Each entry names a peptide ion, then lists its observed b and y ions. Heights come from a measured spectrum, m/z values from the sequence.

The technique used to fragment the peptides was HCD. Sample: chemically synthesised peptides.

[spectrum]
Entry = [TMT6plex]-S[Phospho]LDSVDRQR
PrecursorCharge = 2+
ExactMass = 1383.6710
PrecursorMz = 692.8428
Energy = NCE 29
mz | RA | ion
175.119 | 26 | y1
303.178 | 18 | y2
380.707 | 7 | y6++
397.169 | 12 | b1
459.279 | 100 | y3
494.762 | 5 | y8++
605.787 | 5 | b8++
625.280 | 60 | b3
673.374 | 3 | y5
760.406 | 68 | y6
875.433 | 5 | y7
926.407 | 27 | b6
988.517 | 6 | y8
1210.567 | 4 | b8

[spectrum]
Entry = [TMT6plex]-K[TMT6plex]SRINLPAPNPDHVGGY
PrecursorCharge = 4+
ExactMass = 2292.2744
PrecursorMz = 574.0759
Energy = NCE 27
mz | RA | ion
182.081 | 7 | y1
239.103 | 4 | y2
296.124 | 6 | y3
353.234 | 1 | b5+++
372.669 | 6 | y7++
390.929 | 7 | b6+++
395.193 | 6 | y4
423.280 | 18 | b7+++
446.959 | 70 | b8+++
478.217 | 46 | y9++
479.310 | 6 | b9+++
517.324 | 47 | b10+++
532.251 | 6 | y5
549.675 | 1 | b11+++
562.262 | 1 | y11++
585.890 | 11 | b6++
588.017 | 38 | b12+++
633.704 | 15 | b13+++
666.727 | 2 | b14+++
669.935 | 100 | b8++
704.741 | 3 | b16+++
744.331 | 29 | y7
775.483 | 11 | b10++
858.374 | 6 | y8
881.522 | 6 | b12++
955.427 | 12 | y9
1026.464 | 1 | y10
1123.517 | 1 | y11

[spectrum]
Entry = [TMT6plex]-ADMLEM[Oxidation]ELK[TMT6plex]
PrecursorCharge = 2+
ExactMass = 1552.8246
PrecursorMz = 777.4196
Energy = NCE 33
mz | RA | ion
301.207 | 17 | b1
376.276 | 67 | y1
416.234 | 100 | b2
489.360 | 33 | y2
547.275 | 33 | b3
618.402 | 17 | y3
660.359 | 33 | b4
789.401 | 67 | b5

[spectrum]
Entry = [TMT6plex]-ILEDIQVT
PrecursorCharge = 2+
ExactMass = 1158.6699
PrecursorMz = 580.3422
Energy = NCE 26
mz | RA | ion
120.066 | 4 | y1
219.134 | 12 | y2
343.254 | 4 | b1
456.338 | 4 | b2
585.381 | 6 | b3
700.408 | 88 | b4
813.492 | 63 | b5
941.551 | 100 | b6

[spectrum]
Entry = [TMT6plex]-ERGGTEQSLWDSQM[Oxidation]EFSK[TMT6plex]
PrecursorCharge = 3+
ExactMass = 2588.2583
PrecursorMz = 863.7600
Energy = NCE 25
mz | RA | ion
463.308 | 29 | y2
594.315 | 29 | b9++
610.376 | 29 | y3
687.354 | 14 | b10++
739.419 | 14 | y4
744.868 | 100 | b11++
852.413 | 29 | b13++
886.454 | 14 | y5
925.931 | 14 | b14++
990.452 | 14 | b15++
1101.545 | 29 | y7
1216.572 | 29 | y8

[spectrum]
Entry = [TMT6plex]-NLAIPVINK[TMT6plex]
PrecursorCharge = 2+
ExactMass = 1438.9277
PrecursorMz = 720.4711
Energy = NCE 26
mz | RA | ion
344.213 | 15 | b1
376.276 | 10 | y1
457.297 | 22 | b2
490.319 | 15 | y2
492.326 | 1 | y7++
528.334 | 58 | b3
603.403 | 9 | y3
641.418 | 100 | b4
702.471 | 2 | y4
799.524 | 92 | y5
837.540 | 4 | b6
912.608 | 11 | y6
950.624 | 2 | b7
983.645 | 8 | y7
1096.729 | 3 | y8

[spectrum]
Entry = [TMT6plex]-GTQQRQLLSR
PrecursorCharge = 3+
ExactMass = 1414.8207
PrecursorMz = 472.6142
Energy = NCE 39
mz | RA | ion
175.119 | 100 | y1
262.151 | 26 | y2
287.192 | 7 | b1
375.235 | 32 | y3
386.743 | 8 | y6++
388.239 | 29 | b2
400.732 | 32 | b5++
450.772 | 16 | y7++
464.762 | 45 | b6++
488.319 | 43 | y4
514.802 | 4 | y8++
516.298 | 42 | b3
521.304 | 62 | b7++
565.325 | 7 | y9++
577.846 | 42 | b8++
616.378 | 38 | y5
621.362 | 43 | b9++
644.357 | 17 | b4

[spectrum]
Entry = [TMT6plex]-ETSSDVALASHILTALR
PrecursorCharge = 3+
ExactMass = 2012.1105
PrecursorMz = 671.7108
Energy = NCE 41
mz | RA | ion
175.119 | 23 | y1
359.213 | 3 | b1
412.261 | 5 | y7++
460.288 | 12 | y4
547.292 | 4 | b3
573.372 | 37 | y5
634.325 | 4 | b4
686.456 | 34 | y6
749.352 | 100 | b5
823.515 | 16 | y7
848.420 | 33 | b6
910.547 | 18 | y8
919.457 | 48 | b7
981.584 | 21 | y9
1032.541 | 5 | b8
1094.668 | 9 | y10
1103.578 | 5 | b9
1165.705 | 3 | y11

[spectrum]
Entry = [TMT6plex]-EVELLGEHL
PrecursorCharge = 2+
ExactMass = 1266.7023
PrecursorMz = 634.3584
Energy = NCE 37
mz | RA | ion
132.102 | 3 | y1
269.161 | 100 | y2
359.213 | 25 | b1
398.203 | 5 | y3
455.225 | 17 | y4
458.281 | 20 | b2
568.309 | 6 | y5
568.811 | 25 | b8++
587.324 | 84 | b3
681.393 | 2 | y6
700.408 | 89 | b4
810.436 | 1 | y7
813.492 | 44 | b5
870.513 | 58 | b6
999.556 | 72 | b7

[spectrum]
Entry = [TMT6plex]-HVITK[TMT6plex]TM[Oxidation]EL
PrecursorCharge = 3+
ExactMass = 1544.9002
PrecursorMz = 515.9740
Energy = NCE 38
mz | RA | ion
132.102 | 17 | y1
184.118 | 4 | b1++
233.652 | 13 | b2++
261.145 | 2 | y2
290.194 | 12 | b3++
340.718 | 7 | b4++
367.229 | 87 | b1
408.180 | 3 | y3
466.298 | 100 | b2
509.228 | 2 | y4
519.347 | 71 | b5++
569.871 | 50 | b6++
579.382 | 16 | b3
643.389 | 21 | b7++
680.429 | 6 | b4
707.910 | 9 | b8++
866.485 | 3 | y5
967.533 | 7 | y6

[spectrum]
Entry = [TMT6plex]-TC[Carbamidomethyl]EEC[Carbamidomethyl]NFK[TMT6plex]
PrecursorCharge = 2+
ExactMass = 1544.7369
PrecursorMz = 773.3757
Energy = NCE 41
mz | RA | ion
331.218 | 73 | b1
376.276 | 100 | y1
491.249 | 44 | b2
523.344 | 60 | y2
620.291 | 52 | b3
637.387 | 39 | y3
749.334 | 60 | b4
797.418 | 52 | y4
909.364 | 43 | b5
926.460 | 15 | y5
1023.407 | 66 | b6
1170.476 | 15 | b7
1215.534 | 32 | y7

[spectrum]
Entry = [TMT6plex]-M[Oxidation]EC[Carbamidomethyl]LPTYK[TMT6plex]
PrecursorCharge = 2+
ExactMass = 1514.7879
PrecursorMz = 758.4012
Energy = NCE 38
mz | RA | ion
376.276 | 34 | y1
377.206 | 6 | b1
506.248 | 4 | b2
539.339 | 21 | y2
640.387 | 7 | y3
666.279 | 8 | b3
737.440 | 100 | y4
779.363 | 6 | b4
850.524 | 14 | y5
1010.554 | 9 | y6
1139.597 | 7 | y7

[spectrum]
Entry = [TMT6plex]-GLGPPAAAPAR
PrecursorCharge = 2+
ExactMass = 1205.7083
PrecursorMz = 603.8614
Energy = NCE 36
mz | RA | ion
175.119 | 84 | y1
246.156 | 3 | y2
287.192 | 76 | b1
327.190 | 11 | y7++
343.209 | 30 | y3
375.716 | 4 | y8++
400.276 | 47 | b2
414.246 | 13 | y4
457.297 | 100 | b3
485.283 | 11 | y5
554.350 | 17 | b4
556.320 | 8 | y6

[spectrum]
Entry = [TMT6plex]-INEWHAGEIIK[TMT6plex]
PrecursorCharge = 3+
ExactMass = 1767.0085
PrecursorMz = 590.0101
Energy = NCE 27
mz | RA | ion
343.254 | 2 | b1
376.276 | 35 | y1
455.243 | 89 | b5++
489.360 | 58 | y2
490.761 | 67 | b6++
498.806 | 18 | y7++
519.272 | 22 | b7++
583.793 | 100 | b8++
586.340 | 36 | b3
591.845 | 29 | y8++
602.444 | 28 | y3
640.335 | 39 | b9++
696.877 | 7 | b10++
713.388 | 3 | y10++
731.486 | 10 | y4
772.419 | 37 | b4
788.508 | 63 | y5
859.545 | 43 | y6
909.478 | 4 | b5